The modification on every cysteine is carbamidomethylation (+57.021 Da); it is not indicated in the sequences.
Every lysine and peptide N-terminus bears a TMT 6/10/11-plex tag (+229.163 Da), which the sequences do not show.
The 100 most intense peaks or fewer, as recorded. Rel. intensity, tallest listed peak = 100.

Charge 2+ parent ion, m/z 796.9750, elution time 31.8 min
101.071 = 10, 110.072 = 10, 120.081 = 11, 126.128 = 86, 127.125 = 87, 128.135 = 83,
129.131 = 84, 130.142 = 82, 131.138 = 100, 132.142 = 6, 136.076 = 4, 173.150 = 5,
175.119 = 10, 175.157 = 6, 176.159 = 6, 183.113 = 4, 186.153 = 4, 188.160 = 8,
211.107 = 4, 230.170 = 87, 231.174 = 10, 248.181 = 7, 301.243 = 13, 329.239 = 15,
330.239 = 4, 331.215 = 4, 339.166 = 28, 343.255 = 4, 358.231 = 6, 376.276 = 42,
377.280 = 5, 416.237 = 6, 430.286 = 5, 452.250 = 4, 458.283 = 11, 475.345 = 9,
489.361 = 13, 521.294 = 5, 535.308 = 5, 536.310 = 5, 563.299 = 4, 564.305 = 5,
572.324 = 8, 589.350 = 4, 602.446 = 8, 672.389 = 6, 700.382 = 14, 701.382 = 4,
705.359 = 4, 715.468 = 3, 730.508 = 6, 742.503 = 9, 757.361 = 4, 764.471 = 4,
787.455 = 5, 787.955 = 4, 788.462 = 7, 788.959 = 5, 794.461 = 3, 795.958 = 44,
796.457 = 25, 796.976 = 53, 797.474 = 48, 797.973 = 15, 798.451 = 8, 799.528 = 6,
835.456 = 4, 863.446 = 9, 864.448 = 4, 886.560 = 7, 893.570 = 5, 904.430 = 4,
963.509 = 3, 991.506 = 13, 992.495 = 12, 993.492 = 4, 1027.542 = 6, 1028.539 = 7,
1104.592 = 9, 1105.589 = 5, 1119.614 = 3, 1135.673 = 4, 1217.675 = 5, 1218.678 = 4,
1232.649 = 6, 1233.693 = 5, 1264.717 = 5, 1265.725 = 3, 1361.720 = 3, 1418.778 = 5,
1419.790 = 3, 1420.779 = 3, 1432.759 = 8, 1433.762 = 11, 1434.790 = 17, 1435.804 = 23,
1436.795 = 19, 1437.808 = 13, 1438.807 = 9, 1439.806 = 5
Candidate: VENQYQLLK (almost certain)
PTMs: only the fixed ones
Molecular formula: C67[13C]8H123N15[15N]2O20
Monoisotopic mass: 1591.9339 Da
Precursor mass error: +0.9 ppm
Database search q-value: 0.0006
Protein: Inhibitor of nuclear factor kappa-B kinase-interacting protein (IKBIP, Q70UQ0)
Protein's organism: Homo sapiens
Peak identities: 131.138 (reporter); 127.125 (reporter); 230.170 (whole tag); 126.128 (reporter); 129.131 (reporter); 128.135 (reporter); 130.142 (reporter); 796.976 (precursor(2+)); 797.474 (precursor(2+) 13C); 376.276 (y1); 329.239 (b1); 797.973 (precursor(2+) 13C2); 700.382 (b4); 489.361 (y2); 991.506 (b6); 301.243 (a1); 458.283 (b2); 101.071 (imm. Q); 231.174 (whole tag 13C); 1104.592 (b7); 863.446 (b5); 572.324 (b3); 602.446 (y3); 788.462 (precursor-NH3(2+)); 672.389 (a4); 132.142 (reporter 13C); 730.508 (y4); 377.280 (y1 13C); 430.286 (a2); 1105.589 (b7 13C); 893.570 (y5); 788.959 (precursor-NH3(2+) 13C); 1264.717 (y8); 1217.675 (b8); 136.076 (imm. Y); 701.382 (b4 13C); 330.239 (b1 13C); 1135.673 (y7); 1218.678 (b8 13C); 864.448 (b5 13C); 835.456 (a5); 1265.725 (y8 13C); 963.509 (a6)

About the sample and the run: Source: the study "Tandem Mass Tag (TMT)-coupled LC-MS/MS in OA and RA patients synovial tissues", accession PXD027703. The sample under study is from Homo sapiens. The sample: run type: fraction series; material: synovial tissue; mixed groups: rheumatoid arthritis pools and osteoarthritis pools; extract: high pH reversed-phase peptide fraction. Protein digestion was performed with trypsin. Instrument: Q Exactive, HCD.